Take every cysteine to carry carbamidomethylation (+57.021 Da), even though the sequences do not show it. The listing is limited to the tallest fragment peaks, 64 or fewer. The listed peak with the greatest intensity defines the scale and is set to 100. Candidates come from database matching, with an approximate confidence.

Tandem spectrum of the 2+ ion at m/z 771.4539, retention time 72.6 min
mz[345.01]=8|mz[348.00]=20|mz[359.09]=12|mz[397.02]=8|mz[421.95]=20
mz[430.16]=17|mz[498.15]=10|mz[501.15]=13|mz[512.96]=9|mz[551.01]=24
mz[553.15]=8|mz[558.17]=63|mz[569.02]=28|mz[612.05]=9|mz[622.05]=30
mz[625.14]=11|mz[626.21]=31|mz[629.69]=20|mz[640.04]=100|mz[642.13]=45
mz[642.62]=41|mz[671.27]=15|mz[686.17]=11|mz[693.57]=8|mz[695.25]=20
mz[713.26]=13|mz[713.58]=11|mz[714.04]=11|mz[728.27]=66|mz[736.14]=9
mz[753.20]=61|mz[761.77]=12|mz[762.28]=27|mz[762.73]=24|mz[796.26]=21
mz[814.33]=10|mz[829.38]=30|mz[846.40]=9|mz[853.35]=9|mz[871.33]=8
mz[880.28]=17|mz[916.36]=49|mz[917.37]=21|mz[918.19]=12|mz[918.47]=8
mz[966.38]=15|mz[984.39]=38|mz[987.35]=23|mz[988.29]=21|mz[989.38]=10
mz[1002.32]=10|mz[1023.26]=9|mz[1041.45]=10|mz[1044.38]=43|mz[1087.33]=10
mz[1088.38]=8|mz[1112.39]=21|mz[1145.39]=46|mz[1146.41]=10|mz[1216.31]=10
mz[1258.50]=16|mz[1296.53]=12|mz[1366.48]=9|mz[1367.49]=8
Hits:
1) AVLITGASTGIGAALAR (very high, 99%)
Modified residues: none
Formula: C67H120N20O21
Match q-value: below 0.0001
Precursor neutral mass: 1540.893 Da
Assignments: y3 = 359.09 | b4 = 397.02 | y4 = 430.16 | b5 = 498.15 | y5 = 501.15 | y6 = 558.17 | b7 = 626.21 | y14^2+ = 629.69 | y7 = 671.27 | b8-18 = 695.25 | b8 = 713.26 | y8 = 728.27 | precursor-18^2+ = 762.28 | b9-18 = 796.26 | b9 = 814.33 | y9 = 829.38 | b10-18 = 853.35 | b10 = 871.33 | y10 = 916.36 | y10 isotope = 917.37 | b11-18 = 966.38 | b11 = 984.39 | y11 = 987.35 | b12 = 1041.45 | y12 = 1044.38 | b13 = 1112.39 | y13 = 1145.39 | y13 isotope = 1146.41 | y14 = 1258.50 | b15 = 1296.53

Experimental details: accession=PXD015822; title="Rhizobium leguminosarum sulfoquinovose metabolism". Species sampled: Rhizobium cf. leguminosarum. Sample conditions: material: whole cell lysate; treatment: sulfoquinovose. The digesting enzyme was trypsin. Fragmentation: CID; instrument: LTQ Orbitrap Elite. Fragment m/z values are accurate only to about 0.5.